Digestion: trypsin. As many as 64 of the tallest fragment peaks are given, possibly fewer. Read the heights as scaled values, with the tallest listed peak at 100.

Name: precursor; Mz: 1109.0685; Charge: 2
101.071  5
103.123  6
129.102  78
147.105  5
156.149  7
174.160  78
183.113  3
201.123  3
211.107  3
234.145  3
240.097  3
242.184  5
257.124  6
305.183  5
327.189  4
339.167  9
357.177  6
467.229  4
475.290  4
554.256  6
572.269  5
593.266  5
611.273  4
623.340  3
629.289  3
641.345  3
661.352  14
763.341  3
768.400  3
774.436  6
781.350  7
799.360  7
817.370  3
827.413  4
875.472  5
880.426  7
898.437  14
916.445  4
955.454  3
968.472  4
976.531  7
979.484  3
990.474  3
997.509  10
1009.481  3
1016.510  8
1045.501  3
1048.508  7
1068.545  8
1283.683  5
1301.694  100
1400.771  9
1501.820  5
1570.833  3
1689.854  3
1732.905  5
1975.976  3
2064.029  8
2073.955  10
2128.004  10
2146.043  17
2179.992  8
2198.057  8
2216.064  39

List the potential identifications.
EVQQSGSTVPVETTIGEAVASK
Reliability: 99%

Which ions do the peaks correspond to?
y2: 234.145
y3: 305.183
y5: 475.290
y7: 661.352
y8: 774.436
y10: 976.531
y13: 1301.694
y14: 1400.771
y15: 1501.820
y18: 1732.905
b3: 357.177
b5: 572.269
b6: 629.289
b8: 817.370
b9: 916.445
y1-18: 129.102
y13-18: 1283.683
y16-18: 1570.833
b2-18: 211.107
b3-18: 339.167
b4-18: 467.229
b5-18: 554.256
b6-18: 611.273
b8-18: 799.360
b9-18: 898.437
a2: 201.123
Q immonium: 101.071